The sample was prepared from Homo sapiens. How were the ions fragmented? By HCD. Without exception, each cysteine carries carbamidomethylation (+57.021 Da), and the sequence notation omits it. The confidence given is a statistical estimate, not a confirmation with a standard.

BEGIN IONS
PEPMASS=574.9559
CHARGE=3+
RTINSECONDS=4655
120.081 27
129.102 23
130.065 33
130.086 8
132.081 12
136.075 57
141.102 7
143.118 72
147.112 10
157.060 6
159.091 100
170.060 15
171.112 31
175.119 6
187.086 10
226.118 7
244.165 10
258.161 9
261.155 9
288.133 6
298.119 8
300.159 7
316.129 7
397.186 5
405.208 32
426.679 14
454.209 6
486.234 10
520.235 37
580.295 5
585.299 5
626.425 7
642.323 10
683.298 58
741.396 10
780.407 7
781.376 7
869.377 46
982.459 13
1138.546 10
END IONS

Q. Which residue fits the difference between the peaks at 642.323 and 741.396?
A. The spacing comes out at 99.073. That corresponds to valine (V), residue mass 99.068.

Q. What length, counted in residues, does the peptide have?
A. Number of residues: 14.

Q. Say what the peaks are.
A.
147.112	y1+ +K
261.155	y2+ +N
405.208	y4+ +GS
520.235	y5+ +D
683.298	y6+ +Y
869.377	y7+ +W
982.459	y8+ +I
642.323	b5+
741.396	b6+ +V
130.086	y1-NH3+
426.679	y7-NH3++
454.209	b3-H2O+
129.102	a1+
143.118	int(VA-CO)
171.112	int(VA)
288.133	int(EW-CO)
298.119	int(EW-H2O)
316.129	int(EW)
486.234	int(EWVA)
136.075	immonium Y
159.091	immonium W

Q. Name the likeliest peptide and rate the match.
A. [Carbamyl]-LEWVAVIWYDGSNK
Estimated confidence: very high, 99%

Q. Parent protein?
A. Immunoglobulin heavy variable 3-33 (IGHV3-33, P01772), residues 64 to 77.

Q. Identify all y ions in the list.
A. y1, y2, y4, y5, y6, y7 and y8.

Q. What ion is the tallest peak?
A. Ion: immonium W. m/z: 159.091. Corresponds to the immonium ion of tryptophan.

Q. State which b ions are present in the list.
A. b5 and b6.